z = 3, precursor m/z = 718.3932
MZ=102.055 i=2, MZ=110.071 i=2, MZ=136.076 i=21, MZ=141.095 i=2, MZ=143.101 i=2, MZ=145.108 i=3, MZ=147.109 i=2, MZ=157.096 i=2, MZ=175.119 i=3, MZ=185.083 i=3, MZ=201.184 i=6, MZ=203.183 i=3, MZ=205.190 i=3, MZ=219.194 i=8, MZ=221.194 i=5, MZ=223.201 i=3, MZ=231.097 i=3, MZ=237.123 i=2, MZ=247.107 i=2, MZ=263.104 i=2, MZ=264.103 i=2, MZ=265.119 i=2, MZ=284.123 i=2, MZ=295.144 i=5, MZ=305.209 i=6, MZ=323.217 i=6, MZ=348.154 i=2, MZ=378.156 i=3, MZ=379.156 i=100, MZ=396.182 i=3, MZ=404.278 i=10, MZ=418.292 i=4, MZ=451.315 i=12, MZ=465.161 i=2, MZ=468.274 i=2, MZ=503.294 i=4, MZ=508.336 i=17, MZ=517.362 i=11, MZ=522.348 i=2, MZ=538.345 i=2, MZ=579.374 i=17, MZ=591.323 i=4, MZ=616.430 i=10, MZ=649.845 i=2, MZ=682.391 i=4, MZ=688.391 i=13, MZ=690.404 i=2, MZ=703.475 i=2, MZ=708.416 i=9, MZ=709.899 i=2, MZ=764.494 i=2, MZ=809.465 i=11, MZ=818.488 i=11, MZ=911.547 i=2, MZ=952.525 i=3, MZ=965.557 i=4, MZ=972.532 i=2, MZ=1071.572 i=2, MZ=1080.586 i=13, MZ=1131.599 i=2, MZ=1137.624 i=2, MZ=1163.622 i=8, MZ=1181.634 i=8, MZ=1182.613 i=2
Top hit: (+304.21)-VIVSDFDTYTEAGK(+304.21)
Confidence in the match: firm, 99%
Modified residues: an iTRAQ 8-plex tag on the N-terminus and an iTRAQ 8-plex tag on K14 | Monoisotopic mass: 2152.1513 Da | Precursor error: +3.0 ppm | Explained intensity: 45% | Backbone bonds with an ion: 12 of 13 | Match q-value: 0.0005 | Protein: Uncharacterized protein (PTTT1_LOCUS3118, A0A8J9TDB0) | Measured neutral mass: 2152.158 Da | Order not fixed by the main ion series: S4-D5
Labelled peaks: y(1) 451.315, y(2) 508.336, y(3) 579.374, y(4) 708.416, y(5) 809.465, y(6) 972.532, b(1) 404.278, b(2) 517.362, b(3) 616.430, b(5) 818.488, b(6) 965.557, b(7) 1080.586, b(8) 1181.634, y(4)-18 690.404, b(8)-18 1163.622, internal TE 231.097, internal TY-28 237.123, internal TY-18 247.107, internal TY 265.119, internal SDFD 465.161, immonium E 102.055, immonium Y 136.076, intact tag 305.209

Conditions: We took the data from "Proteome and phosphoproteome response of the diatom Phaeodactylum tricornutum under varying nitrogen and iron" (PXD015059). The specimen is from Phaeodactylum tricornutum. Conditions of this sample: material: cells. Enzyme: trypsin. Acquisition was done on LTQ Orbitrap Velos.